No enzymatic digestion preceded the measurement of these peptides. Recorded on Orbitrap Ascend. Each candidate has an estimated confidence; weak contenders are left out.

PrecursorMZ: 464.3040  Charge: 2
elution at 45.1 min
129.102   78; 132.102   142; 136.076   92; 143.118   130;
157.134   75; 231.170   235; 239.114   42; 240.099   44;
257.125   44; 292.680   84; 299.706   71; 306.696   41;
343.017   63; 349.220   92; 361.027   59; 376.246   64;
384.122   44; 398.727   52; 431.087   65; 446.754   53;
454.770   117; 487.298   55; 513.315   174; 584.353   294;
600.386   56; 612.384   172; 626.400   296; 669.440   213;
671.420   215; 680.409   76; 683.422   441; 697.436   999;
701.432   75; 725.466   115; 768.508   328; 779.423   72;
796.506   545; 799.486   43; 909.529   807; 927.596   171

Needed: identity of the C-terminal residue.
Leucine or isoleucine, i.e. L/I.

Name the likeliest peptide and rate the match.
KKNAAIAVL - near certain, 99%

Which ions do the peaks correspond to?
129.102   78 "none"; 132.102   142 "y1"; 136.076   92 "none"; 143.118   130 "none";
157.134   75 "none"; 231.170   235 "y2"; 239.114   42 "none"; 240.099   44 "none";
257.125   44 "NAA internal"; 292.680   84 "none"; 299.706   71 "none"; 306.696   41 "none";
343.017   63 "none"; 349.220   92 "b7^2+"; 361.027   59 "none"; 376.246   64 "none";
384.122   44 "none"; 398.727   52 "none"; 431.087   65 "none"; 446.754   53 "none";
454.770   117 "none"; 487.298   55 "none"; 513.315   174 "b5"; 584.353   294 "none";
600.386   56 "none"; 612.384   172 "none"; 626.400   296 "b6"; 669.440   213 "a7";
671.420   215 "none"; 680.409   76 "b7-NH3"; 683.422   441 "none"; 697.436   999 "b7";
701.432   75 "none"; 725.466   115 "none"; 768.508   328 "a8"; 779.423   72 "none";
796.506   545 "b8"; 799.486   43 "none"; 909.529   807 "none"; 927.596   171 "parent"